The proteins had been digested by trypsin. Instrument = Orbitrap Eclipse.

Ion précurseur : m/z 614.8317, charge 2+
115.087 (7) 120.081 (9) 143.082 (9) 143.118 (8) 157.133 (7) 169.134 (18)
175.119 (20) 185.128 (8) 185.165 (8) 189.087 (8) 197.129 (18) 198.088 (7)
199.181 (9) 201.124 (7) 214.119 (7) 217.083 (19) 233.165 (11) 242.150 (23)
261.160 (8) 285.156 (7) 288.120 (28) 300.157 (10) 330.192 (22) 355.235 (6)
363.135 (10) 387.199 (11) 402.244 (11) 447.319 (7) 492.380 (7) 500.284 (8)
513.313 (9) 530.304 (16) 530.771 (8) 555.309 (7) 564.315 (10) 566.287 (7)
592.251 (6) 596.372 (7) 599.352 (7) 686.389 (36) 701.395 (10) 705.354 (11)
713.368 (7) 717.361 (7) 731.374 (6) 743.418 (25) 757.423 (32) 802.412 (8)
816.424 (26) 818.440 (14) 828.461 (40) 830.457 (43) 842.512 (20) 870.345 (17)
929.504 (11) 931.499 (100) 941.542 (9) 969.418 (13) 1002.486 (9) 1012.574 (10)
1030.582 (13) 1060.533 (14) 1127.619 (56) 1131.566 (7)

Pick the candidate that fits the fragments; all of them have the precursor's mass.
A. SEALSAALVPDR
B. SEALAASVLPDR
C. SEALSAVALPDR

B
The number of matched b and y ions is 8 for A, 11 for B and 8 for C.

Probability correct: 99%
Interpreted peaks: y1 = 175.119; a2 = 189.087; b2 = 217.083; b3 = 288.120; y3 = 387.199; y4 = 500.284; y5 = 599.352; y6 = 686.389; y7 = 757.423; y8 = 828.461; y9 = 941.542; y10 = 1012.574
Probable second peptide in the scan: AAVLASGM[Oxidation]PVTSGGVQLNR, 3+, precursor 615.33. Ions: b2 = 143.082; b3 = 242.150; b4 = 355.235; y3 = 402.244; y4 = 530.304; b8 = 717.361; y7 = 743.418; y9 = 931.499; y11 = 1127.619